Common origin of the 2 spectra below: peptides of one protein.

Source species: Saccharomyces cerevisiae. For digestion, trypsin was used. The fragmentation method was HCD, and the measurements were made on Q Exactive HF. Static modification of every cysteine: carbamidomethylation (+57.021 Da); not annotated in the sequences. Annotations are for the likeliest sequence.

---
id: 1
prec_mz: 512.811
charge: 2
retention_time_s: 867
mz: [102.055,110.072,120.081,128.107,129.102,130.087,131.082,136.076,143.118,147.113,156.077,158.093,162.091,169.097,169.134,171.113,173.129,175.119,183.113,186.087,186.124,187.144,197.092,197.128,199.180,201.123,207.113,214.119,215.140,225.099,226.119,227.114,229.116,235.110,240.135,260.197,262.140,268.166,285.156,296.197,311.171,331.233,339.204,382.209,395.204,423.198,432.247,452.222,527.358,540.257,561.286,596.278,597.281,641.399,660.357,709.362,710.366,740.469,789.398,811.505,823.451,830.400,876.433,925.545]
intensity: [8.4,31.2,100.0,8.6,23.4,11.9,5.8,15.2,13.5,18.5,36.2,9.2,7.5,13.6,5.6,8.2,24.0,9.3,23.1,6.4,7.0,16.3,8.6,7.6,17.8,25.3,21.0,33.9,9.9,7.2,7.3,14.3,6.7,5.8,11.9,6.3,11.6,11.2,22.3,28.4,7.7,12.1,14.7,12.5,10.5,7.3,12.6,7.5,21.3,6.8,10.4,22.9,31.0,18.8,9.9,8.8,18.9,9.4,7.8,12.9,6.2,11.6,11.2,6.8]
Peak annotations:
m/z 147.113: y1 +K
m/z 260.197: y2 +I
m/z 331.233: y3 +A
m/z 527.358: y5 +PV
m/z 641.399: y6 +N
m/z 740.469: y7 +V
m/z 811.505: y8 +A
m/z 925.545: y9 +N
m/z 214.119: b2 +VN
m/z 285.156: b3 +A
m/z 129.102: y1-H2O
m/z 130.087: y1-NH3
m/z 197.092: b2-NH3
m/z 186.124: a2
Hits:
* VNAVNPVAIK (0.99)

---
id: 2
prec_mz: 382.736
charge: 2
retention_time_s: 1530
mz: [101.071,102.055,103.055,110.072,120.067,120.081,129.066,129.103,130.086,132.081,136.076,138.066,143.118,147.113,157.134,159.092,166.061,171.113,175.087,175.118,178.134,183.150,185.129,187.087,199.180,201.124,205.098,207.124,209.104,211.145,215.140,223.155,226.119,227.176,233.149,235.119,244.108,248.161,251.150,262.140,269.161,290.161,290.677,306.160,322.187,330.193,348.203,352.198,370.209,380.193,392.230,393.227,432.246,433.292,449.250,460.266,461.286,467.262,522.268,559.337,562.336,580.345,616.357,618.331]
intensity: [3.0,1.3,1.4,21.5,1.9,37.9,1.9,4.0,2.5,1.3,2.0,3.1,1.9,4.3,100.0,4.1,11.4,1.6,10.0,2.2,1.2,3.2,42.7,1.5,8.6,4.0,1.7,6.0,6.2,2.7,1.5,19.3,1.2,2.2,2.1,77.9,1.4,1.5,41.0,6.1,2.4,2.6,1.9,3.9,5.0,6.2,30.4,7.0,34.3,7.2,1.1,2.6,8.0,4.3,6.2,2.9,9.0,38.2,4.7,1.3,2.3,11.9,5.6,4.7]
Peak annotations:
m/z 120.067: y1 +T
m/z 233.149: y2 +L
m/z 370.209: y3 +H
m/z 467.262: y4 +P
m/z 580.345: y5 +L
m/z 290.677: y5++
m/z 185.129: b2 +AL
m/z 102.055: y1-H2O
m/z 215.140: y2-H2O
m/z 352.198: y3-H2O
m/z 449.250: y4-H2O
m/z 562.336: y5-H2O
m/z 157.134: a2
m/z 183.150: internal LP-CO
m/z 199.180: internal LL-CO
m/z 207.124: internal PH-CO
m/z 211.145: internal LP
m/z 223.155: internal HL-CO
m/z 227.176: internal LL
m/z 235.119: internal PH
m/z 251.150: internal HL
m/z 348.203: internal LPH
m/z 461.286: internal LLPH
m/z 110.072: immonium H
Hits:
* ALLPHLT (0.98)

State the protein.
Elongation factor 3A (YEF3, P16521).

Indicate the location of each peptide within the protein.
VNAVNPVAIK (118-127), ALLPHLT (128-134).

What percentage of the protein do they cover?
17 of its 1044 residues (2%).